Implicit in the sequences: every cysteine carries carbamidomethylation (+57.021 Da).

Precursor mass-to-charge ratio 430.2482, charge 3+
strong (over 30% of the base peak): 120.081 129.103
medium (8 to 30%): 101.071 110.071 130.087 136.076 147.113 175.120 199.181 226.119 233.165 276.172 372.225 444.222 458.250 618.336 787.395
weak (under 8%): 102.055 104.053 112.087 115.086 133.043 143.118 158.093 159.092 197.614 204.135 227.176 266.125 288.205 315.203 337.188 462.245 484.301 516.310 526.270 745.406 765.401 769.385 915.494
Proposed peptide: LLFKGAEGTPQK, 90%
Modifications: none
Mass error: +3.2 ppm
Bonds covered: 5 of 11
Species: Toxoplasma gondii
Order not fixed by the main ion series: G5-T9, P10-Q11
Fragment ions: 101.07 = Q immonium; 102.06 = E immonium; 120.08 = F immonium; 129.10 = y1-18; 130.09 = y1-17; 147.11 = y1; 199.18 = a2; 227.18 = b2; 372.23 = y3; 458.25 = y9(2+); 769.39 = y8-18; 787.40 = y8; 915.49 = y9

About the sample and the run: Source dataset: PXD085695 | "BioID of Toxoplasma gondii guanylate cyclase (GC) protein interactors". The sample was prepared from Toxoplasma gondii RH. Sample details: strain: RH; material: tachyzoites (purified from human foreskin fibroblasts); treatment: biotin 160 µM; time: 18 h; medium: D10 medium on human foreskin fibroblasts; extract: streptavidin pull-down of biotinylated proteins, on-bead trypsin digest. The proteins underwent trypsin digestion. MS/MS acquired on Q Exactive.